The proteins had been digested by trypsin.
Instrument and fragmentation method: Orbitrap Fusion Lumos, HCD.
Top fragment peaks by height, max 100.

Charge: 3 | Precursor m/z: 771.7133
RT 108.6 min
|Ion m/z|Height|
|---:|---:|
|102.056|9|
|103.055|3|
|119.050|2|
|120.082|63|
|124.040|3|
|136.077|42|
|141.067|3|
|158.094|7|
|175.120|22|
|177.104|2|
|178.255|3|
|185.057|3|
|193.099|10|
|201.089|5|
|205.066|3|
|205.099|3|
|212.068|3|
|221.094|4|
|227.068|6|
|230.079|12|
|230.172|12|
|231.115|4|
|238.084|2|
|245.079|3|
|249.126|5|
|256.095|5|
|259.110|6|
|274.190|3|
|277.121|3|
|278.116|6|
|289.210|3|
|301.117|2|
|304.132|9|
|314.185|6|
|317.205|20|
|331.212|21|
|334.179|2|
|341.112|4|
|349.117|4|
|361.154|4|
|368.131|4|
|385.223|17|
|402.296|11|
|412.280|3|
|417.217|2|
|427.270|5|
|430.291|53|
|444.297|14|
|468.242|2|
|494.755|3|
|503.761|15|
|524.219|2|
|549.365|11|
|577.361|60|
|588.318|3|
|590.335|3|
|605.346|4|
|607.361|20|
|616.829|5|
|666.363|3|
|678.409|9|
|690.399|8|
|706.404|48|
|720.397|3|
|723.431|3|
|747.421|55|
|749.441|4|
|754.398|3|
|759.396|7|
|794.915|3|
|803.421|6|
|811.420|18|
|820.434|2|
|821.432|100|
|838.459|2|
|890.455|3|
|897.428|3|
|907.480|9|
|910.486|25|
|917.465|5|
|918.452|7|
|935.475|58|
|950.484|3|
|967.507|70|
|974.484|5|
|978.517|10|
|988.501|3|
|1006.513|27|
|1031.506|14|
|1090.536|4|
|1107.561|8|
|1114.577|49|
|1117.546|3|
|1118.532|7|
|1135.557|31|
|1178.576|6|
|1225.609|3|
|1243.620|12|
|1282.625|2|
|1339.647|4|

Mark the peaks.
[(175.120, "y1"), (274.190, "y2"), (331.212, "y3"), (444.297, "y4"), (607.361, "y5"), (754.398, "y6"), (811.420, "y7"), (974.484, "y8"), (1031.506, "y9"), (1178.576, "y10"), (317.205, "b1"), (430.291, "b2"), (577.361, "b3"), (706.404, "b4"), (821.432, "b5"), (935.475, "b6"), (1006.513, "b7"), (1135.557, "b8"), (1282.625, "b9"), (1339.647, "b10"), (158.094, "y1-NH3"), (314.185, "y3-NH3"), (427.270, "y4-NH3"), (590.335, "y5-NH3"), (690.399, "y6-CH4SO"), (747.421, "y7-CH4SO"), (910.486, "y8-CH4SO"), (967.507, "y9-CH4SO"), (1114.577, "y10-CH4SO"), (1243.620, "y11-CH4SO"), (412.280, "b2-H2O"), (803.421, "b5-H2O"), (917.465, "b6-H2O"), (918.452, "b6-NH3"), (988.501, "b7-H2O"), (1117.546, "b8-H2O"), (1118.532, "b8-NH3"), (289.210, "a1"), (402.296, "a2"), (549.365, "a3"), (678.409, "a4"), (907.480, "a6"), (978.517, "a7"), (1107.561, "a8"), (177.104, "FG-CO internal"), (193.099, "GY-CO internal"), (201.089, "AE internal"), (205.066, "GM(ox) internal"), (205.099, "FG internal"), (221.094, "GY internal"), (227.068, "ED-H2O internal"), (230.079, "DN internal"), (245.079, "ED internal"), (249.126, "FE-CO internal"), (259.110, "FE-H2O internal"), (277.121, "FE internal"), (278.116, "GYG internal"), (301.117, "DNA internal"), (334.179, "YLG internal"), (368.131, "YGM(ox) internal"), (102.056, "Imm-E"), (120.082, "Imm-F"), (136.077, "Imm-Y"), (230.172, "cleaved tag")]

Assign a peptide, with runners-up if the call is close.
1) (tmt)-SLFEDNAEFGYGM(ox)YLGVR (confidence 99%)

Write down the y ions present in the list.
y1, y2, y3, y4, y5, y6, y7, y8, y9 and y10.

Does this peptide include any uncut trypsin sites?
None present.

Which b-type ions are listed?
b1, b2, b3, b4, b5, b6, b7, b8, b9 and b10.